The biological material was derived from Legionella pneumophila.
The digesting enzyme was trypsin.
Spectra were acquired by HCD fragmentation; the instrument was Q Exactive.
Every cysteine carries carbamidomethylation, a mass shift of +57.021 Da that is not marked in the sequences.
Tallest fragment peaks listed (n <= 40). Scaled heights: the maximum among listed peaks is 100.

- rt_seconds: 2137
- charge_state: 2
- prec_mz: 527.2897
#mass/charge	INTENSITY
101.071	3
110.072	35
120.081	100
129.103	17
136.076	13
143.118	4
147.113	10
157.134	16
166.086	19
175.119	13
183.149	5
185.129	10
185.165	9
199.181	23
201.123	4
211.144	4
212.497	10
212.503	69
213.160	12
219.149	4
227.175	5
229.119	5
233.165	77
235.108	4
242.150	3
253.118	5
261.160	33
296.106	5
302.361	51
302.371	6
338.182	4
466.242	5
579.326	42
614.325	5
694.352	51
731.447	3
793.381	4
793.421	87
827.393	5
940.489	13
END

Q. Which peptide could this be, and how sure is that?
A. LFVDIQYR, 99%

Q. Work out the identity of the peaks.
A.
| m/z | ion |
|---|---|
| 175.119 | y1 |
| 338.182 | y2 |
| 466.242 | y3 |
| 579.326 | y4 |
| 694.352 | y5 |
| 793.421 | y6 |
| 940.489 | y7 |
| 261.160 | b2 |
| 233.165 | a2 |
| 201.123 | DI-CO internal |
| 229.119 | DI internal |
| 242.150 | IQ internal |
| 101.071 | imm(Q) |
| 120.081 | imm(F) |
| 136.076 | imm(Y) |

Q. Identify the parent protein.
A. Co-chaperone protein DjlA (djlA, Q9X772), residues 145 to 152.

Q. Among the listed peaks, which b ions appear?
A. b2.

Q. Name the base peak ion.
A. Ion imm(F) is the peak at m/z 120.081: the immonium ion of phenylalanine.